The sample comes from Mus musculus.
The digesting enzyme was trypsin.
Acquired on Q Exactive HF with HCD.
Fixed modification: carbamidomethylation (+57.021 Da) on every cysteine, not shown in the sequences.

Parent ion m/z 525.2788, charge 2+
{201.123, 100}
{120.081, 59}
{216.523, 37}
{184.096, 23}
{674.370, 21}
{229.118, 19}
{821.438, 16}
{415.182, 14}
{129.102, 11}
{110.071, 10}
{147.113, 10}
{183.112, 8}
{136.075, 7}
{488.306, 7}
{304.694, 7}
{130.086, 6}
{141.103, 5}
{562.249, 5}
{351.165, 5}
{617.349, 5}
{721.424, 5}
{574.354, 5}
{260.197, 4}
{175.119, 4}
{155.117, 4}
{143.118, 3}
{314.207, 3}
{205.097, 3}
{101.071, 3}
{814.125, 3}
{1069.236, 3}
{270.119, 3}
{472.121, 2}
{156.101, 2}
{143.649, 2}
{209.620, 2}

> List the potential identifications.
DLFGEK(+100.02)IK
Probability correct: 99%

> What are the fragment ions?
120.081 -> immonium F; 129.102 -> y1-18; 130.086 -> y1-17; 147.113 -> y1; 201.123 -> a2; 205.097 -> internal FG; 229.118 -> b2; 260.197 -> y2; 415.182 -> internal GEK(+100.02); 488.306 -> y3; 562.249 -> b5; 617.349 -> y4; 674.370 -> y5; 821.438 -> y6